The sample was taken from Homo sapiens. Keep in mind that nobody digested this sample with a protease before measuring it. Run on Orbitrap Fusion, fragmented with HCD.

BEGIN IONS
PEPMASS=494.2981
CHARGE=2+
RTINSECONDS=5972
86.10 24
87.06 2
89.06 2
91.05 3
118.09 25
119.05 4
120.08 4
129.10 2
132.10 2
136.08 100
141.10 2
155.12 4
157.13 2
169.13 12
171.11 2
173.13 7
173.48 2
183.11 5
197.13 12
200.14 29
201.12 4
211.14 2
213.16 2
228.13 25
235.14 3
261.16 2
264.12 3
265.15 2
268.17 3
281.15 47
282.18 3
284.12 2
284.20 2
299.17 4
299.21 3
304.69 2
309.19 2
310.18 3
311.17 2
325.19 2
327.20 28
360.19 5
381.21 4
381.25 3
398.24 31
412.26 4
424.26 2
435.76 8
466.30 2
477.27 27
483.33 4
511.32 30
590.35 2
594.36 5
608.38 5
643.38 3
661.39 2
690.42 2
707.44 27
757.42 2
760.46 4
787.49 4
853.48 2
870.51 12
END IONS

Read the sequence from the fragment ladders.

The 2+ precursor at m/z 494.2981 corresponds to a neutral mass of 986.582 Da.

With water plus a proton (19.018) as the starting point, the y ladder from the C-terminus reads:
y1 118.09: +99.07 = V
y2 281.15: +163.06 = Y
y4 477.27: +196.12 = tentatively P + V, order unknown
y5 590.35: +113.08 = L/I
y6 661.39: +71.04 = A
y7 760.46: +99.07 = V
Subtract the last y ion from the whole peptide (MH+): 227.13 = tentatively A + R, or L/I + N, or Q + V, order unknown

The b-ion series, read from the N-terminus, with a start of 1.007 (one proton):
b2 228.13: +227.12 = tentatively A + R, or L/I + N, or Q + V, order unknown
b3 327.20: +99.07 = V
b4 398.24: +71.04 = A
b5 511.32: +113.08 = L/I
b6 608.38: +97.06 = P
b7 707.44: +99.06 = V
b8 870.51: +163.07 = Y
The gap from the last b ion to the whole peptide (MH+, less water) is 99.07, which corresponds to V

Putting the steps together: [227.12 Da]VALPVYV. This is not a full sequence. I and L are not distinguished.

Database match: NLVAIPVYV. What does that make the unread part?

NL weighs 227.127, for the gap of 227.12.
The peptide's calculated mass is 986.580 Da.

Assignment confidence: very strong
Labelled peaks:
118.09	y_1
281.15	y_2
477.27	y_4
590.35	y_5
661.39	y_6
760.46	y_7
228.13	b_2
327.20	b_3
398.24	b_4
511.32	b_5
608.38	b_6
707.44	b_7
870.51	b_8
309.19	b_3-H2O
310.18	b_3-NH3
381.21	b_4-NH3
690.42	b_7-NH3
853.48	b_8-NH3
87.06	a_1
200.14	a_2
299.21	a_3
483.33	a_5
169.13	int. PV-CO
171.11	int. VA
197.13	int. PV
211.14	int. IP
213.16	int. LV
282.18	int. AIP
284.20	int. LVA
360.19	int. PVY
381.25	int. VAIP
86.10	imm(L/I)
136.08	imm(Y)